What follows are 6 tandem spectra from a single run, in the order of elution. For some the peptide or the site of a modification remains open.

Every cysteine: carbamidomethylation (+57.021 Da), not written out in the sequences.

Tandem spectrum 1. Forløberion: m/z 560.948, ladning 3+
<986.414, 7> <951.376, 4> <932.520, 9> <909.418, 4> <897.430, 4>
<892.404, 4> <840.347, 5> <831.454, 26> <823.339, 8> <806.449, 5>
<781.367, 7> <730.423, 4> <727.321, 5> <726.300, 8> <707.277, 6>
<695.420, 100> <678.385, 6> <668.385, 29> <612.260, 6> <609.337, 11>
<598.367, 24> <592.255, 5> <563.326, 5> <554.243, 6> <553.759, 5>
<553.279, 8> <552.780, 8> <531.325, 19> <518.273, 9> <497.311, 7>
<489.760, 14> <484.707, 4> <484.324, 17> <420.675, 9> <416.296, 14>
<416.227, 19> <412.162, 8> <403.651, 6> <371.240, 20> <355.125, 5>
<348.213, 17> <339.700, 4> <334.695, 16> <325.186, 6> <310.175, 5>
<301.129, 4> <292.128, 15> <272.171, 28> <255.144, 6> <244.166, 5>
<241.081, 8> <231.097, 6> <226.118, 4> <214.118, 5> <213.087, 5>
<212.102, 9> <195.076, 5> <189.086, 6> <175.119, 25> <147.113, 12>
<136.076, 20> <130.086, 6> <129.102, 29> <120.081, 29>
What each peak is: y1 (175.119), y2 (272.171), y3 (371.240), y4 (484.324), y5 (598.367), y6 (695.420), y6^2+ (348.213), b8 (986.414), y2-17 (255.144), y6-17^2+ (339.700), y7-17 (806.449), b2-18 (241.081), b3-18 (355.125), b5-18 (612.260), b6-18 (726.300), b7-18 (840.347), b7-18^2+ (420.675), b8-18^2+ (484.707), a2 (231.097), internal PN (212.102), internal QP (226.118), internal PNI (325.186)
ID: EENKENNQPNIVPR
Estimated probability: 90%
Lower-ranked matches: none close
From protein: Peptidoglycan-recognition protein (100117452, A0A7M6UDC7) | Location: 23-36

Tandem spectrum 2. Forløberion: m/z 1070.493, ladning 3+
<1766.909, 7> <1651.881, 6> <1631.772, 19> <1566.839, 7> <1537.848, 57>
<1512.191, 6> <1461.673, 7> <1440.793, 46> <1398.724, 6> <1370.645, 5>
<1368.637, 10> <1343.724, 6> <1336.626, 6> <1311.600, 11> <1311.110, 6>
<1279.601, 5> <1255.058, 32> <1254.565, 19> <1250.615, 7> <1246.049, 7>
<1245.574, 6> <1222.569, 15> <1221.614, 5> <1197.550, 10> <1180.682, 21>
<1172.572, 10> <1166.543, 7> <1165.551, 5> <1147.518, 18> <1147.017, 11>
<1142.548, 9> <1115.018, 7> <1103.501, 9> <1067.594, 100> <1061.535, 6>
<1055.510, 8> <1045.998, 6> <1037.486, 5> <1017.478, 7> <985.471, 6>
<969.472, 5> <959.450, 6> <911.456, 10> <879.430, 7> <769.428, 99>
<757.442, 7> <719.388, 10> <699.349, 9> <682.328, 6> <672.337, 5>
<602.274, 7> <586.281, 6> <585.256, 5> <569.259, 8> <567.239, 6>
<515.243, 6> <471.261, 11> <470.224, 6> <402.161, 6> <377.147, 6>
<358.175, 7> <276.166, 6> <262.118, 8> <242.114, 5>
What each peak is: y6 (719.388), y14^2+ (879.430), y16^2+ (1017.478), y18^2+ (1103.501), y19^2+ (1147.017), y20^2+ (1197.550), y21^2+ (1255.058), y22^2+ (1311.600), y23^2+ (1368.637), y25^2+ (1461.673), y26^2+ (1512.191), b6 (586.281), y19-64^2+ (1115.018), y20-64^2+ (1165.551), y21-18^2+ (1246.049), y22-64^2+ (1279.601), y23-64^2+ (1336.626), b6-17 (569.259), b7-17 (682.328), y19^2+ isotope (1147.518)
ID: AITGENIN[Deamidated]TSGDM[Oxidation]ENFYETLRDGTLLCR isolated at M+2
Estimated probability: 75%
Lower-ranked matches: AITGEN[Deamidated]INTSGDM[Oxidation]ENFYETLRDGTLLCR isolated at M+2 (confidence 15%)
From protein: Transgelin (100123559, A0A7M7G979) | Location: 37-64

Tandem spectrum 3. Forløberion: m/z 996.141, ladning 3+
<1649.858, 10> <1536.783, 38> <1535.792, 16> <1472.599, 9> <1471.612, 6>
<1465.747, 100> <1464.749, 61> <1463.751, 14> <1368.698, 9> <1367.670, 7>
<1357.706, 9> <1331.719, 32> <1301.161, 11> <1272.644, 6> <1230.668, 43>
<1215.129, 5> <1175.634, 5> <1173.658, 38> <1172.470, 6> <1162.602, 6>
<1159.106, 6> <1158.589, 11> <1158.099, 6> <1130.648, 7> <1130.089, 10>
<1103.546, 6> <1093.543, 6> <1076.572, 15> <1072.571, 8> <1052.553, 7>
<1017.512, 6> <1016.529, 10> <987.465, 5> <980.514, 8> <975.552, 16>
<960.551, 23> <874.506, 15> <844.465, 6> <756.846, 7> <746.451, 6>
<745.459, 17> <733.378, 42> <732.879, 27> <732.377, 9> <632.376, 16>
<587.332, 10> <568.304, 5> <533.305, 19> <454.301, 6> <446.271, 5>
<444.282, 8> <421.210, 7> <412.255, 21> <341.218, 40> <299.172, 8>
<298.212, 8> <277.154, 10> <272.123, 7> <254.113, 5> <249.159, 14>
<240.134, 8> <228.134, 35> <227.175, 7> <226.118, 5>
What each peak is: y4 (446.271), y5 (533.305), y6 (632.376), y7 (745.459), y8 (874.506), y9 (975.552), y11 (1173.658), y11^2+ (587.332), y12 (1230.668), y13 (1331.719), b3 (421.210), b11 (1471.612), y19-18^2+ (980.514), b2-18 (240.134)
ID: EKYPW[Oxidation]CEFAEDALTGPTTELVSSLAR
Estimated probability: 40%
Lower-ranked matches: none close

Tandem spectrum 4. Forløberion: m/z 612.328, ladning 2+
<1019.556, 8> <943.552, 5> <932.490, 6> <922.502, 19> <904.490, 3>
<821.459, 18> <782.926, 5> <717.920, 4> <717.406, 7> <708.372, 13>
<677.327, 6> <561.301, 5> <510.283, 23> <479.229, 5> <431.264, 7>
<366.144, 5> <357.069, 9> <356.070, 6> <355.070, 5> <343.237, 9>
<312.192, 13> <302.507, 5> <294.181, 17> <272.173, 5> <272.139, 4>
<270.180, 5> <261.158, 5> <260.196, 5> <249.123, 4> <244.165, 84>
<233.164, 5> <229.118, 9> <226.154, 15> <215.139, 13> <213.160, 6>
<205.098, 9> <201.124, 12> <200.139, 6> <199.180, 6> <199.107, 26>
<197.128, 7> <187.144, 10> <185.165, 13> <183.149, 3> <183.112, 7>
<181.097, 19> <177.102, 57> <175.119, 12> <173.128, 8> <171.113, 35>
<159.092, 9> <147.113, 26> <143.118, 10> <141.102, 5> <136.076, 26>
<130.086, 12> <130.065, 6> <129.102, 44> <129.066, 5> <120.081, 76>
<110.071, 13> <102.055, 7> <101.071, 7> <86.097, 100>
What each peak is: y1 (147.113), y2 (244.165), y3 (343.237), y4 (561.301), y5 (708.372), y6 (821.459), y7 (922.502), y8 (1019.556), y8^2+ (510.283), b2 (205.098), y1-18 (129.102), y1-17 (130.086), y2-18 (226.154), y7-18 (904.490), a2 (177.102), internal PT-28 (171.113), internal PT-18 (181.097), internal TL-28 (187.144), internal VP (197.128), internal PT (199.107), internal TL (215.139), internal LF-28 (233.164), internal LF (261.158), internal PTL-18 (294.181), internal PTL (312.192), internal FW[Dioxidation] (366.144), internal LFW[Dioxidation] (479.229), internal PTLFW[Dioxidation] (677.327), imm. L/I (86.097), imm. F (120.081), imm. W (159.092)
ID: GFPTLFW[Dioxidation]VPK
Estimated probability: 90%
Lower-ranked matches: none close
From protein: Protein disulfide-isomerase (A0A7M7G183) | Location: 442-451

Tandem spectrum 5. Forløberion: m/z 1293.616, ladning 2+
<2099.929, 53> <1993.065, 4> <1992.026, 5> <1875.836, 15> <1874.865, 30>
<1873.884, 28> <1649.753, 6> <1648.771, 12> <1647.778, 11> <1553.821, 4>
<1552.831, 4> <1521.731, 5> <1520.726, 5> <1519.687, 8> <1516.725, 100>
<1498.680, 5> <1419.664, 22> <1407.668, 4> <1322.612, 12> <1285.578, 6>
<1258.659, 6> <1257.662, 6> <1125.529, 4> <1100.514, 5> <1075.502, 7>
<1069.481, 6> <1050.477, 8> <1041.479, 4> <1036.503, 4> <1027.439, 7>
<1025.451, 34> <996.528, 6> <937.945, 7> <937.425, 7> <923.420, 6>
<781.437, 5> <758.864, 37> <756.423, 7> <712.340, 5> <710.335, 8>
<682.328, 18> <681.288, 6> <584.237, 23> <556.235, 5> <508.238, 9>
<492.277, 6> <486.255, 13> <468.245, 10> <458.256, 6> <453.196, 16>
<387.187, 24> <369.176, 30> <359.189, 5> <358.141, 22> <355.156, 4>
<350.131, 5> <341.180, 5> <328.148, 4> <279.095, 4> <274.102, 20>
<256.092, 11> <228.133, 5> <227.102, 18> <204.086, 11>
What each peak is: y5 (682.328), y8 (1025.451), y11 (1322.612), y12 (1419.664), y12^2+ (710.335), y13 (1516.725), y13^2+ (758.864), y14 (1647.778), y16^2+ (937.425), y18 (2099.929), y18^2+ (1050.477), b3 (274.102), b4 (387.187), b5 (486.255), b7 (712.340), b10 (1069.481), y18-18^2+ (1041.479), b3-18 (256.092), b4-18 (369.176), b5-18 (468.245), a4 (359.189), a5 (458.256), internal PE (227.102), internal DY (279.095), internal PEM (358.141), internal PEPE (453.196), internal PPPTV (492.277), internal PEPEM (584.237), internal PEPEMP (681.288), y14 isotope (1648.771)
ID: DGTIVPEPEMPPPTVPMDYSWAR isolated at M+1
Estimated probability: 90%
Lower-ranked matches: none close
From protein: ATP-citrate synthase (100119651, A0A7M7H182) | Location: 794-816

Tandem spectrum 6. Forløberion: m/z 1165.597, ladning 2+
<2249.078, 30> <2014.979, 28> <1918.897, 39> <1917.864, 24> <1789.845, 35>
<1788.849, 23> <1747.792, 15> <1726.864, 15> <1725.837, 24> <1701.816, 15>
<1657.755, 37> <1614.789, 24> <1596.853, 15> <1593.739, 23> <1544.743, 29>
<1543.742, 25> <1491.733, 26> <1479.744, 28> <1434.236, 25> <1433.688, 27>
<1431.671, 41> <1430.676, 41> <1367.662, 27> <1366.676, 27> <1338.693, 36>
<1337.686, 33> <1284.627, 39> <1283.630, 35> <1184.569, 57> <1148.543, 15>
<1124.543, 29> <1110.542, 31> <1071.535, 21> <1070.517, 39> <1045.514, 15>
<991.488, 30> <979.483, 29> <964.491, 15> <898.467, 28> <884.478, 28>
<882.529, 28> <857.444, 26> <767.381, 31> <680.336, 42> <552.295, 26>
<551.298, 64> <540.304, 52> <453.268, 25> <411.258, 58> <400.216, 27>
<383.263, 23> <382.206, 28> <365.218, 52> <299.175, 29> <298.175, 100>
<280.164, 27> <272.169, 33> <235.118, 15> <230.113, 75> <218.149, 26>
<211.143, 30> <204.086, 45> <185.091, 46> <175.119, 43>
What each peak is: y2 (218.149), y3 (365.218), y4 (551.298), y5 (680.336), y9 (1070.517), y10 (1184.569), y11 (1283.630), y12 (1430.676), y13 (1543.742), y14 (1614.789), y15 (1701.816), y16 (1788.849), y17 (1917.864), b2 (185.091), b3 (298.175), b4 (411.258), b5 (540.304), b9 (898.467), b10 (1045.514), y12-64 (1366.676), b3-18 (280.164), b8-18 (767.381), a4 (383.263), internal PLLE (453.268), y11 isotope (1284.627), y12 isotope (1431.671), y13 isotope (1544.743), y16 isotope (1789.845)
ID: SPLLESSALM[Oxidation]VNGSFVEWFAK isolated at M+2
Estimated probability: 90%
Lower-ranked matches: none close
From protein: Sulfotransferase domain-containing protein (100116480, A0A7M7GCU1) | Location: 95-115

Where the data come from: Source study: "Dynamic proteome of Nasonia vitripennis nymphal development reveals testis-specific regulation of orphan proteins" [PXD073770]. The sample analysed here came from Nasonia vitripennis. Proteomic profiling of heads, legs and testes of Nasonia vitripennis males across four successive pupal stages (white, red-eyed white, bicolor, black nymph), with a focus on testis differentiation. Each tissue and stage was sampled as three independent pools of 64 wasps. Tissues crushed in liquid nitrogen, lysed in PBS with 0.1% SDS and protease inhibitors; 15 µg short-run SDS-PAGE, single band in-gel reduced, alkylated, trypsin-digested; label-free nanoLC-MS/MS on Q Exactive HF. Enzymatic digestion was performed using trypsin. Source instrument: Q Exactive HF.